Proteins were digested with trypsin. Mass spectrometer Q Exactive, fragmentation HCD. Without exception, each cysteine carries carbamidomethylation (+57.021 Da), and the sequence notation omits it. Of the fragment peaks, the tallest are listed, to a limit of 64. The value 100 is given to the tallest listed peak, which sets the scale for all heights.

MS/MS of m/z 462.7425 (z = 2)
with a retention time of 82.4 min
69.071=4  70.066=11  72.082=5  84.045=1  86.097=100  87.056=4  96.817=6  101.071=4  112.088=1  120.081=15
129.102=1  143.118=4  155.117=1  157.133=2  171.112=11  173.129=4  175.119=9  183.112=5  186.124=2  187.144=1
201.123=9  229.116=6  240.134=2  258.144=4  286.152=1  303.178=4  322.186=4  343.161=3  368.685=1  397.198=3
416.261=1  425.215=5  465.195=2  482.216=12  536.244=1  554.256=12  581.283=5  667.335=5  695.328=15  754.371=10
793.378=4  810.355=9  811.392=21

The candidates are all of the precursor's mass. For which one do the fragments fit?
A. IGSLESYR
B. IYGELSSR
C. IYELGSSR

A, that is, IGSLESYR.

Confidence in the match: high, 99%
Peak identities: 86.097 L/I immonium, 811.392 y7, 554.256 y4, 171.112 b2, 754.371 y6, 201.123 internal-SL, 175.119 y1, 183.112 internal-SL-H2O, 667.335 y5, 425.215 y3, 143.118 a2, 793.378 y7-H2O, 173.129 internal-SL-CO, 258.144 b3, 397.198 y7-H2O^2+, 240.134 b3-H2O, 84.045 E-H2O immonium, 368.685 y6-H2O^2+, 112.088 R-NH3 immonium, 536.244 y4-H2O
Probably mixed in: LDNVCFR (2+), giving 229.116 b2, 322.186 y2, 343.161 b3, 482.216 y3, 581.283 y4, 695.328 y5, 810.355 y6